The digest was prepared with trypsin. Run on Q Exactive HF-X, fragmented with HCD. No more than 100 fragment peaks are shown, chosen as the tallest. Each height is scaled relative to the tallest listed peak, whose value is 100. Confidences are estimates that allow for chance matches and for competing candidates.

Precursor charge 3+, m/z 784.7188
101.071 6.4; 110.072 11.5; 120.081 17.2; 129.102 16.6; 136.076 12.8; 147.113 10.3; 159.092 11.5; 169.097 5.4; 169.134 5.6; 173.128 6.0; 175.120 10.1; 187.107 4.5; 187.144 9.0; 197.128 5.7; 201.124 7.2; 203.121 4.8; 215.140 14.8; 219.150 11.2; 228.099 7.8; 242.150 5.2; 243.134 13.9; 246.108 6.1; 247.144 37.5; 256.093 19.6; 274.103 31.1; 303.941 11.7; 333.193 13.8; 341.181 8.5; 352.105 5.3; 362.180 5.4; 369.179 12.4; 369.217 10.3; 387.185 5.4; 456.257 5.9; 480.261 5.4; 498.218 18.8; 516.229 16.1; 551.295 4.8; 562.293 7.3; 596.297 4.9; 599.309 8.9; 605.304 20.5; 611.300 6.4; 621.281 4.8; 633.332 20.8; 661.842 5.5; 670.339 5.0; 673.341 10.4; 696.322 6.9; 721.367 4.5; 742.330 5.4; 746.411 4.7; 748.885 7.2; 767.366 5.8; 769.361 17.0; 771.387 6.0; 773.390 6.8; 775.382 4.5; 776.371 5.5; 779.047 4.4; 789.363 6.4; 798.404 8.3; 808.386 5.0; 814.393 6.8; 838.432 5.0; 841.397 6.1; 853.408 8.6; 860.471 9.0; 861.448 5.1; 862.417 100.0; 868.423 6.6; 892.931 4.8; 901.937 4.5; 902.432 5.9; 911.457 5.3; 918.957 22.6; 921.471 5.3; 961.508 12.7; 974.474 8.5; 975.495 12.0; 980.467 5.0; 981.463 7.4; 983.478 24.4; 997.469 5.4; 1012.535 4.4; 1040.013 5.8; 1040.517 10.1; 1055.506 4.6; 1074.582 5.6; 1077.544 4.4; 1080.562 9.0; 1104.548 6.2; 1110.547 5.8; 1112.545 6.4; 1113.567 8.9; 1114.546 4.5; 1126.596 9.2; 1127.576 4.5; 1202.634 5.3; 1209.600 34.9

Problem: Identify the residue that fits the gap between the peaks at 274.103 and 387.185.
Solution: The interval measures 113.082 and matches leucine or isoleucine (L/I), residue mass 113.084.

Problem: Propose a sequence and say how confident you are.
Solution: DGTIEIPSC[Carbamidomethyl]FKEHSSLAFWK
ID confidence: very strong, 99%

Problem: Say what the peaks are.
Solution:
| m/z | ion |
|---|---|
| 110.072 | immonium H |
| 120.081 | immonium F |
| 129.102 | y1-H2O |
| 147.113 | y1 |
| 159.092 | immonium W |
| 246.108 | a3 |
| 256.093 | b3-H2O |
| 274.103 | b3 |
| 333.193 | y2 |
| 369.179 | b4-H2O |
| 387.185 | b4 |
| 480.261 | y3 |
| 498.218 | b5-H2O |
| 516.229 | b5 |
| 551.295 | y4 |
| 611.300 | b6-H2O |
| 779.047 | precursor-NH3 3+ |
| 838.432 | y7 |
| 853.408 | y14-H2O 2+ |
| 862.417 | y14 2+ |
| 918.957 | y15 2+ |
| 974.474 | y16-H2O 2+ |
| 975.495 | y8 |
| 983.478 | y16 2+ |
| 1040.013 | y17 2+ |
| 1040.517 | y17 2+ 13C |
| 1104.548 | y9 |
| 1110.547 | y19-NH3 2+ |

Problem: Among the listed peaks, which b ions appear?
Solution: b3, b4 and b5.

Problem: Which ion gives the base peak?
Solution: The annotation at m/z 862.417 is y14 2+, which stands for the last 14 residues (PSCFKEHSSLAFWK), charge 2+.